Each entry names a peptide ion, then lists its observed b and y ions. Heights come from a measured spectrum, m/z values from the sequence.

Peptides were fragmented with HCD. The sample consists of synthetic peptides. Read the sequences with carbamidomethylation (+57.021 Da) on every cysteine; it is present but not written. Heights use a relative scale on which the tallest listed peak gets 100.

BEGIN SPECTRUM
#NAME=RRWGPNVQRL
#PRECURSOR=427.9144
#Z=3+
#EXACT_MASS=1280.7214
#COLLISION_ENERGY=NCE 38
pic 132.102 / 31 y1
pic 157.108 / 34 b2 2+
pic 278.659 / 11 b4 2+
pic 288.203 / 20 y2
pic 313.210 / 8 b2
pic 363.716 / 7 y6 2+
pic 384.207 / 100 b6 2+
pic 416.262 / 65 y3
pic 433.741 / 29 b7 2+
pic 497.770 / 47 b8 2+
pic 515.330 / 53 y4
pic 556.310 / 15 b4
pic 563.317 / 6 y9 2+
pic 629.373 / 81 y5
pic 653.363 / 14 b5
pic 726.426 / 22 y6
pic 767.406 / 10 b6
pic 783.447 / 15 y7
pic 969.526 / 11 y8
END SPECTRUM

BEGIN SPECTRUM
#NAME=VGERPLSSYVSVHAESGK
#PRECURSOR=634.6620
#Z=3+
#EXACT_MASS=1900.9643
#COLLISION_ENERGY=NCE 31
pic 147.113 / 8 y1
pic 204.134 / 7 y2
pic 291.166 / 15 y3
pic 314.656 / 39 y6 2+
pic 364.190 / 10 y7 2+
pic 370.208 / 4 b7 2+
pic 407.706 / 29 y8 2+
pic 413.725 / 8 b8 2+
pic 420.209 / 13 y4
pic 442.241 / 7 b4
pic 457.241 / 21 y9 2+
pic 491.246 / 38 y5
pic 495.256 / 13 b9 2+
pic 538.772 / 6 y10 2+
pic 544.790 / 5 b10 2+
pic 582.288 / 2 y11 2+
pic 588.306 / 10 b11 2+
pic 625.804 / 5 y12 2+
pic 628.305 / 70 y6
pic 652.378 / 6 b6
pic 706.370 / 16 b13 2+
pic 727.373 / 25 y7
pic 730.873 / 4 y14 2+
pic 739.410 / 10 b7
pic 741.889 / 8 b14 2+
pic 806.410 / 20 b15 2+
pic 808.923 / 2 y15 2+
pic 814.405 / 100 y8
pic 826.442 / 58 b8
pic 849.926 / 3 b16 2+
pic 873.444 / 6 y16 2+
pic 878.437 / 7 b17 2+
pic 901.955 / 24 y17 2+
pic 913.474 / 30 y9
pic 989.505 / 81 b9
pic 1076.537 / 6 y10
pic 1088.573 / 17 b10
pic 1175.605 / 14 b11
pic 1274.674 / 19 b12
END SPECTRUM

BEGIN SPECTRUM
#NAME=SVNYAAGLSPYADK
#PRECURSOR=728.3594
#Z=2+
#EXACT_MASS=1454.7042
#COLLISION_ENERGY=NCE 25
pic 147.113 / 5 y1
pic 187.108 / 30 b2
pic 262.140 / 11 y2
pic 301.151 / 70 b3
pic 333.177 / 10 y3
pic 461.237 / 1 y9 2+
pic 464.214 / 29 b4
pic 496.240 / 3 y4
pic 496.756 / 1 y10 2+
pic 535.251 / 21 b5
pic 578.288 / 6 y11 2+
pic 593.293 / 44 y5
pic 606.288 / 12 b6
pic 635.309 / 10 y12 2+
pic 663.310 / 7 b7
pic 680.325 / 62 y6
pic 684.843 / 1 y13 2+
pic 776.394 / 7 b8
pic 793.409 / 16 y7
pic 850.430 / 97 y8
pic 863.426 / 5 b9
pic 921.468 / 100 y9
pic 960.479 / 1 b10
pic 992.505 / 74 y10
pic 1123.542 / 1 b11
pic 1155.568 / 21 y11
pic 1194.579 / 1 b12
pic 1269.611 / 16 y12
pic 1309.606 / 1 b13
END SPECTRUM

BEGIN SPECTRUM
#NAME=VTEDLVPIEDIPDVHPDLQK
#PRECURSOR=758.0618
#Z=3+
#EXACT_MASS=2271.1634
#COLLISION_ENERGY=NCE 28
pic 147.113 / 3 y1
pic 201.123 / 13 b2
pic 275.171 / 1 y2
pic 330.166 / 2 b3
pic 369.201 / 1 y6 2+
pic 388.255 / 3 y3
pic 418.735 / 1 y7 2+
pic 445.193 / 12 b4
pic 503.282 / 1 y4
pic 524.775 / 10 y9 2+
pic 558.277 / 29 b5
pic 581.317 / 4 y10 2+
pic 600.335 / 16 y5
pic 638.830 / 1 y11 2+
pic 657.345 / 13 b6
pic 703.352 / 6 y12 2+
pic 737.394 / 6 y6
pic 759.894 / 3 y13 2+
pic 808.420 / 100 y14 2+
pic 836.462 / 6 y7
pic 857.954 / 18 y15 2+
pic 914.496 / 2 y16 2+
pic 951.489 / 1 y8
pic 972.010 / 2 y17 2+
pic 1036.531 / 3 y18 2+
pic 1048.542 / 42 y9
pic 1087.055 / 1 y19 2+
pic 1161.626 / 4 y10
pic 1276.653 / 4 y11
pic 1405.696 / 5 y12
pic 1518.780 / 1 y13
pic 1615.833 / 4 y14
END SPECTRUM

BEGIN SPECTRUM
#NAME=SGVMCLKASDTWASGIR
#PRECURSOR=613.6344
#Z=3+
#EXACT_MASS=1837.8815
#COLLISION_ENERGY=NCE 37
pic 145.061 / 12 b2
pic 175.119 / 37 y1
pic 244.129 / 38 b3
pic 345.224 / 14 y3
pic 375.170 / 3 b4
pic 432.257 / 54 y4
pic 503.294 / 100 y5
pic 535.200 / 3 b5
pic 596.309 / 10 y11 2+
pic 689.373 / 31 y6
pic 732.867 / 3 y13 2+
pic 776.350 / 5 b15 2+
pic 776.379 / 5 b7
pic 790.421 / 25 y7
pic 847.416 / 3 b8
pic 905.448 / 12 y8
pic 992.480 / 27 y9
pic 1049.475 / 5 b10
pic 1063.517 / 48 y10
pic 1191.612 / 12 y11
pic 1304.696 / 3 y12
END SPECTRUM

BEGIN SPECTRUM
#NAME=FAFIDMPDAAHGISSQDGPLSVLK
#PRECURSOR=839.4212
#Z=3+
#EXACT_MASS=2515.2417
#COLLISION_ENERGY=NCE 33
pic 147.113 / 21 y1
pic 219.113 / 100 b2
pic 260.197 / 23 y2
pic 359.265 / 7 y3
pic 366.181 / 55 b3
pic 446.297 / 14 y4
pic 713.456 / 28 y7
pic 719.388 / 26 y14 2+
pic 725.333 / 7 b6
pic 896.465 / 48 y18 2+
pic 961.986 / 23 y19 2+
pic 979.441 / 21 b19 2+
pic 1019.499 / 29 y20 2+
pic 1043.573 / 11 y10
pic 1076.041 / 12 y21 2+
pic 1130.605 / 23 y11
pic 1185.575 / 10 b23 2+
pic 1300.711 / 23 y13
pic 1437.770 / 10 y14
END SPECTRUM